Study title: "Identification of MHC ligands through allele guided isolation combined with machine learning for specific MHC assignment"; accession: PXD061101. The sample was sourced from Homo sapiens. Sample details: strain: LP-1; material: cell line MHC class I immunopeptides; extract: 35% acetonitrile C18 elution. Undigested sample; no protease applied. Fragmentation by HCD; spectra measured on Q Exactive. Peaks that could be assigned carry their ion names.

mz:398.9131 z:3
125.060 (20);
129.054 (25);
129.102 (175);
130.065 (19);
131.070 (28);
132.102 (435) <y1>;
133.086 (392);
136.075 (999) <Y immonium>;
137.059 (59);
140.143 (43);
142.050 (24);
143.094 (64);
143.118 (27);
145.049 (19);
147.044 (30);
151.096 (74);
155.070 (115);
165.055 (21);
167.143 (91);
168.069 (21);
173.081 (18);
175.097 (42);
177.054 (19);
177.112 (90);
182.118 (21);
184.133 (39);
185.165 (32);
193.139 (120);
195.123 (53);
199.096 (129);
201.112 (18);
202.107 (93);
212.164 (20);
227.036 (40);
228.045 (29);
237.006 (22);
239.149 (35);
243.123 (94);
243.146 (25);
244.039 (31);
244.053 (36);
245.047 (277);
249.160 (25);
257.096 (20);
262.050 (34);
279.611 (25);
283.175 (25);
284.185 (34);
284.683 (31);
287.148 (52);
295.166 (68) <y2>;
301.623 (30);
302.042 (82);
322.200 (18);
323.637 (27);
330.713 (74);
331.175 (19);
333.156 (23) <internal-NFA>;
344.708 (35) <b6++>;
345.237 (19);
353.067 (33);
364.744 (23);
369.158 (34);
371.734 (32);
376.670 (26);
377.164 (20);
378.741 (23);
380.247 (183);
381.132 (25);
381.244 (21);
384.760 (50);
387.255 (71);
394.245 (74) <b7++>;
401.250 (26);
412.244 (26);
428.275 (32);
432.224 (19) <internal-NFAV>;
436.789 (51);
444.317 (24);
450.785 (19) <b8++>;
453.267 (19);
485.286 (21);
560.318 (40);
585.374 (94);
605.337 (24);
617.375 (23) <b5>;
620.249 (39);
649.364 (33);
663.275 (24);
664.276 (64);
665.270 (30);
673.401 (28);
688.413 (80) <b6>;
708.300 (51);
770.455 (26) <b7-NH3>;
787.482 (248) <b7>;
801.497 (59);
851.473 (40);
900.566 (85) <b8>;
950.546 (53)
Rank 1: KVKNFAVIYL (near certain)
Chemical formula: C59H95N13O13
Monoisotopic mass: 1193.7172 Da
Matched intensity: 33%
Backbone bonds with an ion: 5 of 9
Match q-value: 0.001
Taxon: Homo sapiens
Neutral mass: 1193.717 Da
Order taken from the database: K1-F5